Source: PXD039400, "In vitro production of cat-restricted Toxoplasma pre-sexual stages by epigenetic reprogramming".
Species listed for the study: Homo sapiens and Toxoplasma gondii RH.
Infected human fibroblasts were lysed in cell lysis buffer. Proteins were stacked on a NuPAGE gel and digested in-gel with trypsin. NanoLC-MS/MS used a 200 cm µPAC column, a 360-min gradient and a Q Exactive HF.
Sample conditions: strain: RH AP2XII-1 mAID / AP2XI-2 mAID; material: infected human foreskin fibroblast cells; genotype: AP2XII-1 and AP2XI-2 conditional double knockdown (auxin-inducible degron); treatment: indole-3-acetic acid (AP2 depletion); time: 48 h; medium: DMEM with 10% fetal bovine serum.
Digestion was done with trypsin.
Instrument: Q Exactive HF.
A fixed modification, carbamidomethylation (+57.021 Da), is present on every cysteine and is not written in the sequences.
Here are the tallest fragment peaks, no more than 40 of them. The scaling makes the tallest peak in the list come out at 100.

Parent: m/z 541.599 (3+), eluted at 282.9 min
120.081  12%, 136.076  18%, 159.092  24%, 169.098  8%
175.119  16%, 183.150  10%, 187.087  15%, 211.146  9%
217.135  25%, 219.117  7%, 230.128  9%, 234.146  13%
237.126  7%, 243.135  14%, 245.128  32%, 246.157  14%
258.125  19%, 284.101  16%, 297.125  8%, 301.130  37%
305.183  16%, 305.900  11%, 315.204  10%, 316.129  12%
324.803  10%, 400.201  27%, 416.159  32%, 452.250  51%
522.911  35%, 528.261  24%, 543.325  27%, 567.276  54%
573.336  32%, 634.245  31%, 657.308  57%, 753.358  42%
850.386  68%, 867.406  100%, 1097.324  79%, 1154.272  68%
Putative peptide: AWWNVVNWDFASK
Confidence: secure
PTMs: none; Theoretical neutral mass: 1621.7678 Da; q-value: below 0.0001; Source protein: Superoxide dismutase (BN1205_101410, A0A0F7V5R2)
Fragment annotation:
867.406: y7
850.386: y7-NH3
657.308: b5
567.276: y5
452.250: y4
753.358: y6
301.130: int WN
416.159: int NWD
400.201: int WNV
159.092: imm(W)
258.125: b2
305.183: y3
234.146: y2
120.081: imm(F)
230.128: a2